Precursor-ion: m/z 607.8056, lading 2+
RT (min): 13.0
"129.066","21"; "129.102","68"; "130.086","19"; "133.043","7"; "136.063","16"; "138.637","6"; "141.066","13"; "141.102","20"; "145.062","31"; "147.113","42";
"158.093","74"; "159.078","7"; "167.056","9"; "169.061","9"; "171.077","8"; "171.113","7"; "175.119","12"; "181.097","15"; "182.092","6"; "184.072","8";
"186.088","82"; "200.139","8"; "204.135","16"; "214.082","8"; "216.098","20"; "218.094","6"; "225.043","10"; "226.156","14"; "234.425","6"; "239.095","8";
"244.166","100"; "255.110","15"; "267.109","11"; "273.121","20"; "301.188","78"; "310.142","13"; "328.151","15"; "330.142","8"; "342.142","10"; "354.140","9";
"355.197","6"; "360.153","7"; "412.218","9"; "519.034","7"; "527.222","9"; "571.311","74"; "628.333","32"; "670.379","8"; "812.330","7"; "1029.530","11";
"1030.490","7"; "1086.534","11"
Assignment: (cam)-AGSGSQVPTEPK
ID confidence: 0.90
Not ruled out: nothing close
Mods: carbamidomethylation on the N-terminus
Chemical formula: C50H83N15O20
Monoisotopic mass: 1213.5939 Da
Error: +2.3 ppm
Protein match: Syndecan-4 (SDC4, P31431)
Position in protein: 93-104
Organism: Homo sapiens
Marked peaks:
* 244.166 = y2
* 186.088 = b2
* 571.311 = y5
* 158.093 = a2
* 129.102 = y1-H2O
* 147.113 = y1
* 145.062 = int. GS
* 129.066 = b1
* 273.121 = b3
* 216.098 = int. SQ
* 130.086 = y1-NH3
* 328.151 = int. PTE
* 255.110 = b3-H2O
* 226.156 = y2-H2O
* 310.142 = int. PTE-H2O
* 1029.530 = y10
* 1086.534 = y11
* 527.222 = b6-H2O
* 412.218 = int. SQVP
* 670.379 = y6
* 330.142 = b4
* 360.153 = int. SGSQ
* 355.197 = y3-H2O

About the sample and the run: The material is from Homo sapiens. The sample: strain: A549; time: 48 h; medium: DMEM + 10% FBS 24 h, then serum-free DMEM 24 h. The proteins were cleaved with trypsin. Acquisition details: instrument Q Exactive, fragmentation HCD.